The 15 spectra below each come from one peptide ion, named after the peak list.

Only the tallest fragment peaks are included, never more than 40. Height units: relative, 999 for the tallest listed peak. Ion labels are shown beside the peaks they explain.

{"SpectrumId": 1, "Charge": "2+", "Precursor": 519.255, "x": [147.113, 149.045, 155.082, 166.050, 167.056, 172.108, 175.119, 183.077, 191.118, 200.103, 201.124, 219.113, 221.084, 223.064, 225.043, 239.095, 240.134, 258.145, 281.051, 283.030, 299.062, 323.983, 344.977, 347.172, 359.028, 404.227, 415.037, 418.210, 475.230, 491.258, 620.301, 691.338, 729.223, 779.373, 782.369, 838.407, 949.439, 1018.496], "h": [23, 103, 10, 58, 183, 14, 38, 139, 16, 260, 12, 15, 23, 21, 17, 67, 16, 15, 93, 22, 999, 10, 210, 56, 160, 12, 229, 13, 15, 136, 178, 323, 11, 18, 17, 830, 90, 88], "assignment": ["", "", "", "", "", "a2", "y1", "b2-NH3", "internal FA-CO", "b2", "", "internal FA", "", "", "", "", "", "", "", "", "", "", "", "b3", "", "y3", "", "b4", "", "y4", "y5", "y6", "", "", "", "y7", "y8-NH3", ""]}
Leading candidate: AQFAESTQR, probability 99%

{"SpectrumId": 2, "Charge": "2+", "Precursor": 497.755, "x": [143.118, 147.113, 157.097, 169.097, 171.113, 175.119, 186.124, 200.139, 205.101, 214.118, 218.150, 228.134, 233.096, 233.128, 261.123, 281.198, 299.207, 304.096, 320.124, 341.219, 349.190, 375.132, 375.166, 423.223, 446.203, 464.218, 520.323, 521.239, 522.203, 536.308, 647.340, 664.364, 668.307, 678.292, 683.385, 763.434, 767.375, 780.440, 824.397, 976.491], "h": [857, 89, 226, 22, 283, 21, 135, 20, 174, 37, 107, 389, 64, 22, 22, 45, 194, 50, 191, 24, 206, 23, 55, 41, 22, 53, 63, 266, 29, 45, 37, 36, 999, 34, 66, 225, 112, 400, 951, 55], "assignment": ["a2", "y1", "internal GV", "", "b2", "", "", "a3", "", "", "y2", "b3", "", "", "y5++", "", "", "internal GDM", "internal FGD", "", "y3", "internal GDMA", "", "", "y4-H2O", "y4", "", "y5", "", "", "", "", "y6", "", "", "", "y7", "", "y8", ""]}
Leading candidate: GIGVFGDMAK, probability 99%

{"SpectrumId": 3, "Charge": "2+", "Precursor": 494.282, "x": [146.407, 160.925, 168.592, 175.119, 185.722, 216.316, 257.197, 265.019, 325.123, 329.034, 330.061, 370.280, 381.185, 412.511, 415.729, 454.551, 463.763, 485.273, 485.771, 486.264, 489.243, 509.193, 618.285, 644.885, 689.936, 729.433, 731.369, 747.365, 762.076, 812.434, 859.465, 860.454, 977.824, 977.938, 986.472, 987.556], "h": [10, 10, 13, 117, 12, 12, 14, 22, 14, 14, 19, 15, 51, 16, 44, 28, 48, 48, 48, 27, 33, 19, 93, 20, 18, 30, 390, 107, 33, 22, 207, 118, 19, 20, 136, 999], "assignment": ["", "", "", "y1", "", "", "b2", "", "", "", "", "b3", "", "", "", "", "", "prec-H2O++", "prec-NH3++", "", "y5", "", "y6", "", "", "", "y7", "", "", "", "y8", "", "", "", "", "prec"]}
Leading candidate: KKLEGGAER, probability 99%

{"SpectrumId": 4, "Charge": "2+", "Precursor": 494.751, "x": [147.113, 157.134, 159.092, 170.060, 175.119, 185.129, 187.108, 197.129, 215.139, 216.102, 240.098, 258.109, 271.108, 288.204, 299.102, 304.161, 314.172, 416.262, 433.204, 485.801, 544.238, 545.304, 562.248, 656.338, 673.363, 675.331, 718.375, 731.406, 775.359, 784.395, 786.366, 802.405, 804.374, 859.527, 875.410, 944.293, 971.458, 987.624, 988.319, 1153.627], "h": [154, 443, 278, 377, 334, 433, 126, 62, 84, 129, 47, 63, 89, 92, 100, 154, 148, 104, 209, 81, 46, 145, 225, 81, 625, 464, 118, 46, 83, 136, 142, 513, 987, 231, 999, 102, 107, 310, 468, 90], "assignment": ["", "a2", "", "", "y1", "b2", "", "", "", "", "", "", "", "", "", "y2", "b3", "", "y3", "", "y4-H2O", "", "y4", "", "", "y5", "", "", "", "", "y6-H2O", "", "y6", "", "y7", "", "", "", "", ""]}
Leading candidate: IAELEEER, probability 99%

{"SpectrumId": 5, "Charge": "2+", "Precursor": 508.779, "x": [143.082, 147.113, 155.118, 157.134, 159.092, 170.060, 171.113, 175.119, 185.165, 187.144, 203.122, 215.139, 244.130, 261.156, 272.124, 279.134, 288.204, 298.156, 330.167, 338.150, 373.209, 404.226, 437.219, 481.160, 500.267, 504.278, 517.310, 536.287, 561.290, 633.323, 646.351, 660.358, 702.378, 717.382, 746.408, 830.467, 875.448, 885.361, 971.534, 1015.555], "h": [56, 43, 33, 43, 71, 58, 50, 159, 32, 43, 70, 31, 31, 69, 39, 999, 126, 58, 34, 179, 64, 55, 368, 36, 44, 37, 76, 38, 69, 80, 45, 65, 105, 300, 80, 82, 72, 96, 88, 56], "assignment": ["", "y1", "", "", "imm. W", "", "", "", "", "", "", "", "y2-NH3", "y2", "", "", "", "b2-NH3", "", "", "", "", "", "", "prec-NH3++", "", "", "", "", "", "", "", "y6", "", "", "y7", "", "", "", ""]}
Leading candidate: WKNVLDNK, probability 90%

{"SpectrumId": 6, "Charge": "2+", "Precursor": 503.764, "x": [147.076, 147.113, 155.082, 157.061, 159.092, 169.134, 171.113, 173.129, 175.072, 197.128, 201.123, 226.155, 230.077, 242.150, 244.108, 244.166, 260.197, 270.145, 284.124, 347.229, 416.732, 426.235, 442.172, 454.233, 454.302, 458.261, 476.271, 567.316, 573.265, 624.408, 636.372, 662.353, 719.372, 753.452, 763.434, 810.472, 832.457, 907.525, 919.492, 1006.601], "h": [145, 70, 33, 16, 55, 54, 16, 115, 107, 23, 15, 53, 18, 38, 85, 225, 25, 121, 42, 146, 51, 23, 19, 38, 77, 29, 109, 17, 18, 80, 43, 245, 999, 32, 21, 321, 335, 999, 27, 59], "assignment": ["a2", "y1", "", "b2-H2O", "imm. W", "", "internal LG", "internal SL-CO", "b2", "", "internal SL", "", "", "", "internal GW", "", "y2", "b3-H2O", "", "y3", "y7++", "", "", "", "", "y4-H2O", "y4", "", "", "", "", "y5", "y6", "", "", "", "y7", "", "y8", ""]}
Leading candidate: SSLGWESLK, probability 99%

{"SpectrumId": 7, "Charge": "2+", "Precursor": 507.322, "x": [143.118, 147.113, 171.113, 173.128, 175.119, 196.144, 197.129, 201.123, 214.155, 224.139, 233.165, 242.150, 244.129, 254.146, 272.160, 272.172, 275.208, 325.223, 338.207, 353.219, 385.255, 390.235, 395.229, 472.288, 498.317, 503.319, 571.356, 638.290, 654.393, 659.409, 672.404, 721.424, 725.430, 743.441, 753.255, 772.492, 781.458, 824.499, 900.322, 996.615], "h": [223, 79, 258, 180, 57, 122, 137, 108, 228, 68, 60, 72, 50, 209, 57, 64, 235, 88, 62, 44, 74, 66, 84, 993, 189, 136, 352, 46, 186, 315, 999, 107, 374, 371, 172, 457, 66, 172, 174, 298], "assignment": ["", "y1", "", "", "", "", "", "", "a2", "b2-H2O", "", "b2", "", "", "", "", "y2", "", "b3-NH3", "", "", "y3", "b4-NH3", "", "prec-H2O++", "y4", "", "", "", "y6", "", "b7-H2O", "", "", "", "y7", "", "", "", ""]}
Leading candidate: QILGVIDKK, probability 99%

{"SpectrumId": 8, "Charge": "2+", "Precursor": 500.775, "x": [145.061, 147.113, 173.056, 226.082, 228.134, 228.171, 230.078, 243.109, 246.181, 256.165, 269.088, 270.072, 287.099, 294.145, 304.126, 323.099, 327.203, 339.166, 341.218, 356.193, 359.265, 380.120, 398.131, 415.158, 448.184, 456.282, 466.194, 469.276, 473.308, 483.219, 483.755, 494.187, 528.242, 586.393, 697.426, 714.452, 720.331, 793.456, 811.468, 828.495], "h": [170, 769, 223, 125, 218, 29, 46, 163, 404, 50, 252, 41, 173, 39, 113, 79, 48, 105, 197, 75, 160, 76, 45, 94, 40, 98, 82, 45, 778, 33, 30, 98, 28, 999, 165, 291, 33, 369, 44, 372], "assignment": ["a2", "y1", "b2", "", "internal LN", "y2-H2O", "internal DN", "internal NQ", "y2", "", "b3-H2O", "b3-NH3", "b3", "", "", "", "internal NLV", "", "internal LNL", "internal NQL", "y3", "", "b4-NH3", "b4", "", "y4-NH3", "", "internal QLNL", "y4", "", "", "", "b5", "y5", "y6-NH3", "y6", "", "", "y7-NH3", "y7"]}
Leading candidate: GDNQLNLVK, probability 99%

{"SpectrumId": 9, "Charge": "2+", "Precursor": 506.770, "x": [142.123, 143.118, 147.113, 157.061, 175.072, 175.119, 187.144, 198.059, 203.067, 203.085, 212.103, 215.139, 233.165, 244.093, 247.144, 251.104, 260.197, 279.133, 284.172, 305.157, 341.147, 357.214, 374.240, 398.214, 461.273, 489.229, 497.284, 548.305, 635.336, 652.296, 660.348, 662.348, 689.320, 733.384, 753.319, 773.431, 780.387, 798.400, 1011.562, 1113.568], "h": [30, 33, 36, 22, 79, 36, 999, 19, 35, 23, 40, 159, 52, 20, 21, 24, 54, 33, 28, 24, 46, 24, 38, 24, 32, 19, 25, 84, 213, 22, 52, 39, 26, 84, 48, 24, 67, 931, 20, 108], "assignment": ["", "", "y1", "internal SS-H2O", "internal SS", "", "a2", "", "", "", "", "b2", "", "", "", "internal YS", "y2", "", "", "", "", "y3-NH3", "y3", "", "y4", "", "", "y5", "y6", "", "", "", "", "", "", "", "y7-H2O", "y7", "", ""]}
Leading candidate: TIYSSSNLK, probability 99%

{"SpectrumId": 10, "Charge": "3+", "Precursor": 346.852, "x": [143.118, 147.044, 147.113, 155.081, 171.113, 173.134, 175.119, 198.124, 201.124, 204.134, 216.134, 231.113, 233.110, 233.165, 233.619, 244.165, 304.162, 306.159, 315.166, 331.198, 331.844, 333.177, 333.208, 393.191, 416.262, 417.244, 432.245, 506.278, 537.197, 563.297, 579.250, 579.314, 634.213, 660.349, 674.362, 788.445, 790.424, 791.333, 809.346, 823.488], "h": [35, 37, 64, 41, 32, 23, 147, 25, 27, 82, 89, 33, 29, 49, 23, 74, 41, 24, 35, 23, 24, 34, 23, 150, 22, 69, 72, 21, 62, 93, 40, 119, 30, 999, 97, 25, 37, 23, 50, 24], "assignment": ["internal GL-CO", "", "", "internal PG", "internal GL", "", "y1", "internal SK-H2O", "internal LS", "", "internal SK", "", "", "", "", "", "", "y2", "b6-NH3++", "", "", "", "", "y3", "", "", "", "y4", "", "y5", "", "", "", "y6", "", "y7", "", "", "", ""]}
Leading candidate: YSKPGLSMR, probability 99%

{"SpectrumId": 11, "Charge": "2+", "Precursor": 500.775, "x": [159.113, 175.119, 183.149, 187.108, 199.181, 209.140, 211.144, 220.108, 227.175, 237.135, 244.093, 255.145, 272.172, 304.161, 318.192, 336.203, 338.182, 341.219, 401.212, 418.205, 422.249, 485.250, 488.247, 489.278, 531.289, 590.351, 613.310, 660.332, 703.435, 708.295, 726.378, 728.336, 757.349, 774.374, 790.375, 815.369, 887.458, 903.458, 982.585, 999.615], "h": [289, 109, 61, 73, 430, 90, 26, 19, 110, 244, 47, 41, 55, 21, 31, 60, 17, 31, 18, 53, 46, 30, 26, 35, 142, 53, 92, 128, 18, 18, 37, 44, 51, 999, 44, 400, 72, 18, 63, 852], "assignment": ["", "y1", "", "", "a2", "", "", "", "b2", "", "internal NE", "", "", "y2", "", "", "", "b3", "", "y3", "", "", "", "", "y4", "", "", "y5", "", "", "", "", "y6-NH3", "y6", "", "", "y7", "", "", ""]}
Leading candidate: LINELNER, probability 99%

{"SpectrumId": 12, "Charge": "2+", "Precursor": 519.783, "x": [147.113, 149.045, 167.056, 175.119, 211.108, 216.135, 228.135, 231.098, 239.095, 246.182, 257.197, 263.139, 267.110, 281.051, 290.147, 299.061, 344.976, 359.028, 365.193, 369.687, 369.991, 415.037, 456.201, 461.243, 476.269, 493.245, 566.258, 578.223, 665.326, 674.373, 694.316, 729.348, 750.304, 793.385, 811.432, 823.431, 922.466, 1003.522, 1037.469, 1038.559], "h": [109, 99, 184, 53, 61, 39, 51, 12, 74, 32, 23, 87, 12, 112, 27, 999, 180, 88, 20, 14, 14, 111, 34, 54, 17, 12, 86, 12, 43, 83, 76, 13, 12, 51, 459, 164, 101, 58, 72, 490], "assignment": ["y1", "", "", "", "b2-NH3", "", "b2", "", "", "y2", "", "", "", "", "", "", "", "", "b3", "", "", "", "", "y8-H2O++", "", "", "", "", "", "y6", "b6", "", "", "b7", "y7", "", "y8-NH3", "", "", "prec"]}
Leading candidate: VQHEEAVVK, probability 99%

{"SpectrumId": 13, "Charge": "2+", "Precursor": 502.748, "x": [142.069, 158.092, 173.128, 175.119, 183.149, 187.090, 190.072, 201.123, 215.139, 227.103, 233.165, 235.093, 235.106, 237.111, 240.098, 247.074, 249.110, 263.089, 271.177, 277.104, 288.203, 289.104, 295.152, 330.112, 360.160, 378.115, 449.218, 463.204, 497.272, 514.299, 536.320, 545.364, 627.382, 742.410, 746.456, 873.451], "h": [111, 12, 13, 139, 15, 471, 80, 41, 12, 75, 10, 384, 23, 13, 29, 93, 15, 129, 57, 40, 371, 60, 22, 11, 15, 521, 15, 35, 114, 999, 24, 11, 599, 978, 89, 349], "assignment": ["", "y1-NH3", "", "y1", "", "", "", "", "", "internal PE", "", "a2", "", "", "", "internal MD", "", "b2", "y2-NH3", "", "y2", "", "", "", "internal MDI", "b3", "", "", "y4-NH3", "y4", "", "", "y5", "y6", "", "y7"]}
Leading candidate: MMDIPEIR, probability 99%

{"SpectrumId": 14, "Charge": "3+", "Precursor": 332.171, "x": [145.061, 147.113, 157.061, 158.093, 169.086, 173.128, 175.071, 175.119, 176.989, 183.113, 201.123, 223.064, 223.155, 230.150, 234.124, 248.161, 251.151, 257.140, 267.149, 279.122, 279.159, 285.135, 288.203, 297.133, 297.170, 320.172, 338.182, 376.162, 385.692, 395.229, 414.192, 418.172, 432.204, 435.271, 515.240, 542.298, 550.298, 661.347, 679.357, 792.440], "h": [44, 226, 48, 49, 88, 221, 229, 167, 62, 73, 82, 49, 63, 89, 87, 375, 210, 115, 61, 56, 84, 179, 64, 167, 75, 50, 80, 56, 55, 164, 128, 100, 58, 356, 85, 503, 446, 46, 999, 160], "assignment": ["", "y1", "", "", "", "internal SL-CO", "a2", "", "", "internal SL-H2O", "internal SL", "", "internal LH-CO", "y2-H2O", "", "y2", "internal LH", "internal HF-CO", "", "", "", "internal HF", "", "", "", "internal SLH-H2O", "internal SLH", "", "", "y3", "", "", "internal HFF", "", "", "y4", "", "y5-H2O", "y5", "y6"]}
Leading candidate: DSLHFFTK, probability 99%

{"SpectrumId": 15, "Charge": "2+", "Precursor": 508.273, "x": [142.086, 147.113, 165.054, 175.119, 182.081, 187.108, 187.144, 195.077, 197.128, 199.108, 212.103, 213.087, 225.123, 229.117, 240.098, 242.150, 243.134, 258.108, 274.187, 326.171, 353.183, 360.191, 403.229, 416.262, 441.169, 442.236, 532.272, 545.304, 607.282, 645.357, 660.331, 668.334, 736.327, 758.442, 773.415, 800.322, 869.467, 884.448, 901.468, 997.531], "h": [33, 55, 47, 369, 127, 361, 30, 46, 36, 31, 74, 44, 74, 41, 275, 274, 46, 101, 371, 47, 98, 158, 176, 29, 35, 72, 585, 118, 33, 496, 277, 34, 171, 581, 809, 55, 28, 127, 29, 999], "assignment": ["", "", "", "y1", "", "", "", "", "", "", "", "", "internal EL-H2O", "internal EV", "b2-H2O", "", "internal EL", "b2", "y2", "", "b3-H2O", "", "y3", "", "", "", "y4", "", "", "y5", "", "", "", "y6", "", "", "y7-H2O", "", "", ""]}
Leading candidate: QELLEEVR, probability 99%

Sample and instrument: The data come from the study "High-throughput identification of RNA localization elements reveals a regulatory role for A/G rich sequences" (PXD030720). Sample origin: Mus musculus. Cleavage enzyme: trypsin. Note that the instrument was Q Exactive HF. Fragment peaks have been charge-reduced to 1+ wherever their charge could be determined.